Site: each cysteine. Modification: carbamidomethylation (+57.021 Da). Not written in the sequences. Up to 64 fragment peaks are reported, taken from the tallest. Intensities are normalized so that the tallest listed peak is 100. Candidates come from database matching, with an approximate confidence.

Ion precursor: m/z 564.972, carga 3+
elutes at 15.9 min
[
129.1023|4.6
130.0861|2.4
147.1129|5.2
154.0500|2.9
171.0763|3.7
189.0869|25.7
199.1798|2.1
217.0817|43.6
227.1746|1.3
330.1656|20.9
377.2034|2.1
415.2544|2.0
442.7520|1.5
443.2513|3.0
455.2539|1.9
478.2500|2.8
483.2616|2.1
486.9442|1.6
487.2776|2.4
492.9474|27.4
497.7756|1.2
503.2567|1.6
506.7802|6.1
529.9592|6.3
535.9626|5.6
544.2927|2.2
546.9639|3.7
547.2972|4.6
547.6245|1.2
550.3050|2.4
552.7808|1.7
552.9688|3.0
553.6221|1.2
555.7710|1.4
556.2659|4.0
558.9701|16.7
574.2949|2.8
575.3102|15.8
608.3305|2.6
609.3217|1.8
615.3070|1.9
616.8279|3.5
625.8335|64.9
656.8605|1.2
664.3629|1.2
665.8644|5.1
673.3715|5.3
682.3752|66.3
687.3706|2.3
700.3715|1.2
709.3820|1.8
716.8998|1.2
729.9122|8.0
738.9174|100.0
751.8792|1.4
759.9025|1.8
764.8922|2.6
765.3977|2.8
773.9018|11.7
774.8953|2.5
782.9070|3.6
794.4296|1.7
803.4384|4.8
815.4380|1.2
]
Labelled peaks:
y1-H2O 129.1023
y1-NH3 130.0861
y1 147.1129
a2 189.0869
int. LI-CO 199.1798
b2 217.0817
int. LI 227.1746
b3 330.1656
y3 377.2034
a4 415.2544
y7^2 442.7520
b4 443.2513
y11^3 455.2539
y4 478.2500
b8^2 483.2616
y12^3 492.9474
y8-H2O^2 497.7756
y8^2 506.7802
y13^3 535.9626
b5 544.2927
prec-H2O^3 558.9701
y9^2 575.3102
b10^2 608.3305
y5 615.3070
y10-H2O^2 616.8279
y10^2 625.8335
y11-H2O^2 673.3715
y11^2 682.3752
b12-H2O^2 700.3715
b12^2 709.3820
y12-H2O^2 729.9122
y12^2 738.9174
b13-H2O^2 764.8922
b13-H2O^2 M+1 765.3977
b13^2 773.9018
y13-H2O^2 794.4296
y13^2 803.4384
Proposed sequence: SELITHQRIHTTEK - very high, 99%
Monoisotopic mass: 1691.8955 Da
Matched intensity: 88%
Bond coverage: 13 of 13

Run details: Recorded for this sample: run type: standard. Fragmentation was done with HCD. Material: synthetic peptides.